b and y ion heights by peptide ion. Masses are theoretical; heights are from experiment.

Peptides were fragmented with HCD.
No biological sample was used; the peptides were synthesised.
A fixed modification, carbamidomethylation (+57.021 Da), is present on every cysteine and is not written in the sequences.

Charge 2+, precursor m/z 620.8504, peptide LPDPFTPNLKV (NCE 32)
118.086 = 2% (y1)
211.144 = 13% (b2)
246.181 = 22% (y2)
326.171 = 33% (b3)
359.265 = 4% (y3)
423.224 = 2% (b4)
458.269 = 56% (y8++)
473.308 = 3% (y4)
515.782 = 5% (y9++)
564.308 = 23% (y10++)
570.361 = 49% (y5)
671.409 = 18% (y6)
818.477 = 14% (y7)
882.436 = 22% (b8)
915.530 = 100% (y8)
995.520 = 12% (b9)
1030.557 = 34% (y9)
1127.609 = 12% (y10)

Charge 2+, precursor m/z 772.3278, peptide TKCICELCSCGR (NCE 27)
230.150 = 46% (b2)
232.140 = 5% (y2)
390.181 = 36% (b3)
392.171 = 7% (y3)
479.203 = 14% (y4)
503.265 = 17% (b4)
639.234 = 28% (y5)
657.757 = 13% (y10++)
663.295 = 7% (b5)
721.804 = 26% (y11++)
752.318 = 26% (y6)
792.338 = 6% (b6)
881.360 = 25% (y7)
905.422 = 10% (b7)
1041.391 = 83% (y8)
1065.453 = 4% (b8)
1152.485 = 3% (b9)
1154.475 = 48% (y9)
1314.506 = 100% (y10)

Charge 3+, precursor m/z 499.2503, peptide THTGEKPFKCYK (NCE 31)
147.113 = 12% (y1)
239.114 = 71% (b2)
310.176 = 3% (y2)
340.162 = 9% (b3)
376.190 = 1% (b7++)
421.715 = 34% (y6++)
470.207 = 10% (y3)
485.763 = 18% (y7++)
526.226 = 10% (b5)
550.284 = 2% (y8++)
578.795 = 24% (y9++)
598.302 = 9% (y4)
629.318 = 100% (y10++)
654.321 = 7% (b6)
675.319 = 5% (b11++)
697.848 = 4% (y11++)
745.370 = 11% (y5)
842.423 = 41% (y6)
970.518 = 2% (y7)